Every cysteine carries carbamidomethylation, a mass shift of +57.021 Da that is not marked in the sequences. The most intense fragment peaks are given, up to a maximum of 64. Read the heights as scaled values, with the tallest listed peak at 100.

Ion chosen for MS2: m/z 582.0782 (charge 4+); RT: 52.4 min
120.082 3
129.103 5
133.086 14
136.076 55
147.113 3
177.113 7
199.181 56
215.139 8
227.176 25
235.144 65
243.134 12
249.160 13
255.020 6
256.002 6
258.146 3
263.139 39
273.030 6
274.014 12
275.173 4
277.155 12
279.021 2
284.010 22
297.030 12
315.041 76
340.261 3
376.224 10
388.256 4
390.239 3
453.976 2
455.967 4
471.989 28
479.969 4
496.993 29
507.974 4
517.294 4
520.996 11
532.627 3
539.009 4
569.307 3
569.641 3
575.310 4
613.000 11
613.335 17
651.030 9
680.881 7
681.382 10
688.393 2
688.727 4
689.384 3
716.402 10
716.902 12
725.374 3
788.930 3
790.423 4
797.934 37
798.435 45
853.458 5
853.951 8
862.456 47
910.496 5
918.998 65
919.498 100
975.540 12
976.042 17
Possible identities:
1. VYLILEYAPRGELYKELQK	99%
Modifications: none
Formula: C110H173N25O30
Calculated mass: 2324.2780 Da
Error: +2.4 ppm
Share of listed intensity explained: 60%
Bond coverage: 11 of 18
From protein: Aurora kinase C (AURKC, Q9UQB9)
Location: 116-134
Residues whose order the peaks leave open: V1-Y2, P9-K15
Peak assignments:
* 919.498 = y15 2+ isotope
* 235.144 = a2
* 918.998 = y15 2+
* 136.076 = immonium Y
* 862.456 = y14 2+
* 798.435 = y13 2+ isotope
* 263.139 = b2
* 797.934 = y13 2+
* 613.335 = y15 3+ isotope
* 976.042 = y16 2+ isotope
* 975.540 = y16 2+
* 716.902 = y12 2+ isotope
* 613.000 = y15 3+
* 681.382 = y11 2+ isotope
* 716.402 = y12 2+
* 376.224 = b3
* 853.951 = y14-NH3 2+
* 680.881 = y11 2+
* 129.103 = y1-H2O
* 853.458 = y14-H2O 2+
* 517.294 = y4
* 388.256 = y3
* 275.173 = y2
* 575.310 = y14 3+
* 688.727 = y17 3+ isotope
* 788.930 = y13-H2O 2+
* 258.146 = y2-NH3
* 147.113 = y1
* 340.261 = LIL internal
* 390.239 = YLI internal
* 688.393 = y17 3+

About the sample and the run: Sampled organism(s): Homo sapiens. The proteins were cleaved with trypsin. The method of fragmentation was HCD.